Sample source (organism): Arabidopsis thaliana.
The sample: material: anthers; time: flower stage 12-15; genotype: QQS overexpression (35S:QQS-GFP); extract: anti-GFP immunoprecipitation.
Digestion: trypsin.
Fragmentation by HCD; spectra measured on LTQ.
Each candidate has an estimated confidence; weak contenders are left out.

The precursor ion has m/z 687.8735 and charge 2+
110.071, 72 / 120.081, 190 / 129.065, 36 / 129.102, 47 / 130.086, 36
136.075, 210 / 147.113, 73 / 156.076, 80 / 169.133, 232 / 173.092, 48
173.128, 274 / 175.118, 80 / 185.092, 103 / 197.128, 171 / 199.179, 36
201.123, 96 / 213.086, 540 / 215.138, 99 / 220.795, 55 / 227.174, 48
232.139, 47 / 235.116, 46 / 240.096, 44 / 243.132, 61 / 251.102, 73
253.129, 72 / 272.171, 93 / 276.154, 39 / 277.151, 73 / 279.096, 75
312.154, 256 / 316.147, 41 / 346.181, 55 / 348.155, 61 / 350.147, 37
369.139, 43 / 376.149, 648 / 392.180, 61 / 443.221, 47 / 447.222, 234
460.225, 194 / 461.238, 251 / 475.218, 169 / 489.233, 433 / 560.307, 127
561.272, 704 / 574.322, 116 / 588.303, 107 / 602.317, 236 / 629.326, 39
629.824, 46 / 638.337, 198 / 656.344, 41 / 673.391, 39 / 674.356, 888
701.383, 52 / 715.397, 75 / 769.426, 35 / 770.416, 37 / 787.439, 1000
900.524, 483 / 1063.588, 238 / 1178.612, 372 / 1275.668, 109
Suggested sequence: VPDYLLLTNNGR
Est. probability: 99%
Modifications: none
Calculated mass: 1373.7303 Da
Precursor mass error: +1.6 ppm
Bond coverage: 11 of 11
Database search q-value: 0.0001
Measured neutral mass: 1373.732 Da
Residues the ladder does not order: none
Peak labels: 787.439 (y_7), 674.356 (y_6), 561.272 (y_5), 376.149 (internal PDY), 213.086 (internal PD), 900.524 (y_8), 489.233 (internal PDYL), 1178.612 (y_10), 312.154 (b_3), 1063.588 (y_9), 602.317 (internal PDYLL), 447.222 (a_4), 169.133 (a_2), 136.075 (imm. Y), 638.337 (y_11^2), 460.225 (y_4), 197.128 (b_2), 475.218 (b_4), 560.307 (a_5), 1275.668 (y_11), 588.303 (b_5), 185.092 (internal PD-28), 215.138 (internal LT), 175.118 (y_1), 715.397 (internal PDYLLL), 279.096 (internal DY), 251.102 (internal DY-28), 392.180 (internal DYL), 346.181 (y_3), 701.383 (b_6), 227.174 (internal LL), 232.139 (y_2), 443.221 (internal LTNN), 629.824 (y_11-17^2), 656.344 (y_6-18), 629.326 (y_11-18^2), 673.391 (a_6), 770.416 (y_7-17), 199.179 (internal LL-28), 769.426 (y_7-18)